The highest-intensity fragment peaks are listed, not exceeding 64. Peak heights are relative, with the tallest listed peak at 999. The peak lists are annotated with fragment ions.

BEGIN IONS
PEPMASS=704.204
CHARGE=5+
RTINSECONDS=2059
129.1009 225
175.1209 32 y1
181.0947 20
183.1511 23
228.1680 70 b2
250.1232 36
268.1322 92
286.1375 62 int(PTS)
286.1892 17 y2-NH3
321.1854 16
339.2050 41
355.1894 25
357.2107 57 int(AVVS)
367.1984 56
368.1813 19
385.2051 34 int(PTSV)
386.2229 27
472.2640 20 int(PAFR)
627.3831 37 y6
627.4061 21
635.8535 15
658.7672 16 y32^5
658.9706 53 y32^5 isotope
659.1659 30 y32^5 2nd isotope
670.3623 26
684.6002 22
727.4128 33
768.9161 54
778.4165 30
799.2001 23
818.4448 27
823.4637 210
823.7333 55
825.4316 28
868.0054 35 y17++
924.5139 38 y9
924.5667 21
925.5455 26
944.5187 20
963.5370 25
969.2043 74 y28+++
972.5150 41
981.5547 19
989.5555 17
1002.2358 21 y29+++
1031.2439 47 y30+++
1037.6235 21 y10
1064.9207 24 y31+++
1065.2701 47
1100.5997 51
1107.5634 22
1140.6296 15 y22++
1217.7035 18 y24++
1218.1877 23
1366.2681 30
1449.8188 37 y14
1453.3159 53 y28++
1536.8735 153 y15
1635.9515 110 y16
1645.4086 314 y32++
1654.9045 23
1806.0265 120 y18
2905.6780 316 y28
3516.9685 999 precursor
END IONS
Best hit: VKPTSVPAFRPGAQFKAVVSGAQRLPAEGPAVKR
Match confidence: 90%
Lower-ranked matches: none
Modifications: none | Chemical formula: C159H262N48O42 | Calculated mass: 3515.9841 Da | Matched intensity: 65% | Bonds covered: 16 of 33 | Protein: DNA-binding protein HupB (hupB, P9WMK7) | Residues: 73-106 | Protein's organism: Mycobacterium tuberculosis | Residues the ladder does not order: V1-K2, P7-R10, P11-G12, A13-K16, G21-R24, P26-E28, G29-K33

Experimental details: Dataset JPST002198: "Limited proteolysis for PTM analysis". A mycobacterial DNA-binding protein with a long lysine-rich intrinsically disordered region was analysed for post-translational modifications by limited trypsin proteolysis. The native mycobacterial protein was compared with a recombinant version expressed in E. coli, which lacked the lysine methylation. Proteins were subjected to digestion with trypsin. Acquired on TripleTOF 5600.